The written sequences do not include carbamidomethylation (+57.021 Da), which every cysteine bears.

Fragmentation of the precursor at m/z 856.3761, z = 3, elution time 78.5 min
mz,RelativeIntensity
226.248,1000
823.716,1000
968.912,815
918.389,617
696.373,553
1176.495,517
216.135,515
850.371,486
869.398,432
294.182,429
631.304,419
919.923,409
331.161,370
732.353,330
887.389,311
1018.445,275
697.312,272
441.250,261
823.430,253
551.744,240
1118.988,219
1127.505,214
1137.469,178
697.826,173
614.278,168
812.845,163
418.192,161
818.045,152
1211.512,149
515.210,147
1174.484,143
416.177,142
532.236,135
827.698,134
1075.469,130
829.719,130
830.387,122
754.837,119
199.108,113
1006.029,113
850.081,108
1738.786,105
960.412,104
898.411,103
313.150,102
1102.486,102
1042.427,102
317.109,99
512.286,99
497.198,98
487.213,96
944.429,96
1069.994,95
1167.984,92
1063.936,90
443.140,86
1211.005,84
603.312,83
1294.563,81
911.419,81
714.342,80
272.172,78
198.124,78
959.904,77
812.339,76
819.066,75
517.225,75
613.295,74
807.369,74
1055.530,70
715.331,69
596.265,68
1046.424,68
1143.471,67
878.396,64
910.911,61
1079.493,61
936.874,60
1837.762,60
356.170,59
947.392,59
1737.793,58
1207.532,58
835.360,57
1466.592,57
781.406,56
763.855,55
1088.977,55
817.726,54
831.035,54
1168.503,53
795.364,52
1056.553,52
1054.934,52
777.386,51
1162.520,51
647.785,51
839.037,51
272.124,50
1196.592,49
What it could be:
- SKDSNVTPDDDVSGMRS[Phospho]PSAFFK (98%)
Modified residues: phosphorylation on S17 | Elemental formula: C105H164N29O42PS | Calculated mass: 2566.1047 Da | Mass error: +0.7 ppm | Matched intensity: 71% | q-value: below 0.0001 | Neutral mass: 2566.106 Da
Peaks accounted for:
b2-H2O 198.12
b2-NH3 199.11
b2 216.14
y2 294.18
b3-H2O 313.15
DSN internal 317.11
b3 331.16
DSNV internal 416.18
b4 418.19
y3 441.25
PDDD internal 443.14
y4 512.29
b5-NH3 515.21
b5 532.24
a6 603.31
b6-H2O 613.30
b6-NH3 614.28
b6 631.30
y11²⁺ 647.79
y6 696.37
y12²⁺ 697.31
b7-H2O 714.34
b7-NH3 715.33
b7 732.35
y13²⁺ 754.84
y14²⁺ 812.34
precursor-H3PO4³⁺ 823.72
precursor-H2O³⁺ 850.37
y16-H3PO4²⁺ 869.40
b17-H3PO4²⁺ 887.39
y16²⁺ 918.39
y17-H3PO4²⁺ 919.92
b9 944.43
y17-H2O²⁺ 959.90
y17-H2O²⁺+i 960.41
y17²⁺ 968.91
y18²⁺ 1018.45
b10-NH3 1042.43
b20-H2O²⁺ 1054.93
b20²⁺ 1063.94
y20-H3PO4²⁺ 1069.99
y19²⁺ 1075.47
y20²⁺ 1118.99
y21-H3PO4²⁺ 1127.51
b21²⁺ 1137.47
y21-NH3²⁺ 1167.98
b11 1174.48
y21²⁺ 1176.50
y11-H3PO4 1196.59
y10 1207.53
b22²⁺ 1211.01
b22²⁺+i 1211.51
y11 1294.56
y16-H3PO4 1737.79
y16-H3PO4+i 1738.79

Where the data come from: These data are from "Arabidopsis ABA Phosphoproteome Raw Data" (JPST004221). Sampled organism(s): Arabidopsis thaliana. Experimental condition: strain: Col-0; genotype: wild type; material: shoot; treatment: abscisic acid (ABA); dose: 50 µM; time: 90 min; extract: phosphopeptide enrichment (HAMMOC). Enzyme used for proteolysis: trypsin. MS2 spectra: HCD, acquired on Q Exactive.